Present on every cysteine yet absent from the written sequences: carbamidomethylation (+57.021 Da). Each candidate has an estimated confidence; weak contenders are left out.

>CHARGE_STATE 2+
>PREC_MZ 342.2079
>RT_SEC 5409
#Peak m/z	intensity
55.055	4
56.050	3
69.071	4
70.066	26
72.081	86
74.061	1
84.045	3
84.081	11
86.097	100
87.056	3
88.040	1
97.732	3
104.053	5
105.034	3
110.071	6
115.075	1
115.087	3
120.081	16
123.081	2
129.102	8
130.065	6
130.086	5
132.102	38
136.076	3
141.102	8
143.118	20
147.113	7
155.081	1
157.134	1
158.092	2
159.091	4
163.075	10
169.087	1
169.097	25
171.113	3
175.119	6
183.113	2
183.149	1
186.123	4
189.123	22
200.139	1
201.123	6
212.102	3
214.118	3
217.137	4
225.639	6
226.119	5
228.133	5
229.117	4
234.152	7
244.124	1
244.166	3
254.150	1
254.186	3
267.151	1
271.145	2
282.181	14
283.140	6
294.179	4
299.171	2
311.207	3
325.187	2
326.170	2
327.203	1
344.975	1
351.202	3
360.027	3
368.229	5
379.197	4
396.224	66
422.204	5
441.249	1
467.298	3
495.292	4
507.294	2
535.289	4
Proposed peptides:
  APLGTPK (55%)
  PAGTIPK (10%)
Neutral mass: 682.401 Da
Peak identities (top candidate):
mz,ion
147.11,y1
244.17,y2
169.10,b2
282.18,b3
129.10,y1-18
130.09,y1-17
327.20,y3-18
141.10,a2
254.19,a3
70.07,immonium P
74.06,immonium T
84.08,immonium K-17
86.10,immonium L/I

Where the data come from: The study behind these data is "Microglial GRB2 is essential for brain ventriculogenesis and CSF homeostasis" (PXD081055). Sample from Mus musculus. The sample: material: whole brain; genotype: microglia-specific Grb2 knockout (Cx3cr1-Cre Grb2 fl/fl); health: hydrocephalus. Proteolytic enzyme: trypsin. Instrument and fragmentation method: Q Exactive Plus, HCD.